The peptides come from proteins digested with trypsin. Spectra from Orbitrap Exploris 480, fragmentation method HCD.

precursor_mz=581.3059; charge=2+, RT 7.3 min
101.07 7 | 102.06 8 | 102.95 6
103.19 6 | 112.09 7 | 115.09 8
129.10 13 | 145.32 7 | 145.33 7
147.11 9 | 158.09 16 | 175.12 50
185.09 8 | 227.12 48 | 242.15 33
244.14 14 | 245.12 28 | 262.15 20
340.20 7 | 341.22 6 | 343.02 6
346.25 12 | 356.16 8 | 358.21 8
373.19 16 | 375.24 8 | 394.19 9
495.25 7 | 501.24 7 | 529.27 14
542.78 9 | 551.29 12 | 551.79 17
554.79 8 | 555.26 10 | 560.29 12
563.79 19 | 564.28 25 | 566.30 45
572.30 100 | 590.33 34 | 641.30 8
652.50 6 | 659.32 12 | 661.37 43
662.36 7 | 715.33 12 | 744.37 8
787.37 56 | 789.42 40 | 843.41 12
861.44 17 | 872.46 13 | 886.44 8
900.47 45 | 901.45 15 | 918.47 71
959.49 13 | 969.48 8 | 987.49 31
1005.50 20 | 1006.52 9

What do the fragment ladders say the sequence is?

The precursor is at m/z 581.3059, its charge is 2+, and its neutral mass is 1160.597 Da.

Take water plus a proton (19.018) as the start and read the y series from the C-terminus:
y1 175.12: +156.10 = R
y2 262.15: +87.03 = S
y3 375.24: +113.09 = L/I
y5 590.33: +215.09 = possibly N + T, or Q + S (order not shown)
y6 661.37: +71.04 = A
y7 789.42: +128.05 = Q
y8 918.47: +129.05 = E
From the final y ion to the whole peptide (MH+): 243.13 = possibly D + K, or R + S (order not shown)

b ions read from the N-terminal end; the starting point is a proton (1.007):
b2 244.14: +243.13 = possibly D + K, or R + S (order not shown)
b3 373.19: +129.05 = E
b4 501.24: +128.05 = Q
b6 659.32: +158.08 = possibly A + S, or G + T (order not shown)
b7 787.37: +128.05 = Q
b8 900.47: +113.10 = L/I
b9 987.49: +87.02 = S
The last b ion falls 156.10 short of MH+ minus water, which corresponds to R

b 659.32 plus y 590.33 differs from the neutral mass plus two protons by 87.04 = S

These singly charged ions give only part of the sequence: [243.13 Da]EQASQLSR. Mass does not tell L from I, so L stands for either.

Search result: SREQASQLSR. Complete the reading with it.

Gap 243.13 -> SR (243.133)
Its calculated mass is 1160.590 Da, and the precursor gives 1160.597.

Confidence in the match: 99%
Peak assignments:
- 101.07: Q immonium
- 102.06: E immonium
- 112.09: R-NH3 immonium
- 158.09: y1-NH3
- 175.12: y1
- 227.12: b2-NH3
- 242.15: QL internal
- 244.14: b2
- 245.12: y2-NH3
- 262.15: y2
- 356.16: b3-NH3
- 358.21: y3-NH3
- 373.19: b3
- 375.24: y3
- 394.19: b7 2+
- 501.24: b4
- 529.27: y9-NH3 2+
- 572.30: prec-H2O 2+
- 590.33: y5
- 641.30: b6-H2O
- 659.32: b6
- 661.37: y6
- 787.37: b7
- 789.42: y7
- 872.46: a8
- 900.47: b8
- 901.45: y8-NH3
- 918.47: y8
- 959.49: a9
- 969.48: b9-H2O
- 987.49: b9